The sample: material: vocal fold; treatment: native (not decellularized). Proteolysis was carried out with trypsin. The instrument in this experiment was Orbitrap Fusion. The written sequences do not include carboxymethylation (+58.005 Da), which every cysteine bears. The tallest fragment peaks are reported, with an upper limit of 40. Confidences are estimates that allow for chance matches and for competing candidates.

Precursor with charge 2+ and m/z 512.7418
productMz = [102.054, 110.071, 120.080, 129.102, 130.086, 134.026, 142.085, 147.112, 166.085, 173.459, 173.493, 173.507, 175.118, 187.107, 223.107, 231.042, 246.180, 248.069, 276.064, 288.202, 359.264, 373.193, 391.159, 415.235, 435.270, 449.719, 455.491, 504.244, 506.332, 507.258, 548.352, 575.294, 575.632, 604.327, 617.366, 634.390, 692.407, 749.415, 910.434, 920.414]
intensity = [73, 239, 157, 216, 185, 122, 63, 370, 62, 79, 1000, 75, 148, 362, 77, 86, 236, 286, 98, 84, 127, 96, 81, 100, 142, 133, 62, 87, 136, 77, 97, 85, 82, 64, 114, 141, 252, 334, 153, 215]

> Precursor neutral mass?
1023.469 Da, i.e. (m/z − 1.00728) × 2.

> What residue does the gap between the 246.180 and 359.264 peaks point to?
The difference is 113.084, which corresponds to leucine or isoleucine (L/I), residue mass 113.084.

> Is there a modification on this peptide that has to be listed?
Modifications to report: none.

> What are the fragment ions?
147.112 -> y1 +K, 246.180 -> y2 +V, 359.264 -> y3 +L, 506.332 -> y4 +F, 634.390 -> y5 +Q, 749.415 -> y6 +D, 910.434 -> y7 +C, 276.064 -> b2 +NC, 129.102 -> y1-H2O, 130.086 -> y1-NH3, 617.366 -> y5-NH3, 248.069 -> a2, 391.159 -> internal DQF, 504.244 -> internal DQFL, 120.080 -> Imm-F

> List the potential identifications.
NCDQFLVK [99%]

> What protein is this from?
Cytoplasmic aconitate hydratase (ACO1, A0A8D1WH67), residues 49 to 56; the same sequence is also encoded elsewhere (other genes: 4).

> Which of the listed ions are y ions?
y1, y2, y3, y4, y5, y6 and y7.

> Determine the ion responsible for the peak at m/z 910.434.
The identity of the m/z 910.434 peak is y7: the last 7 residues (CDQFLVK), charge 1+.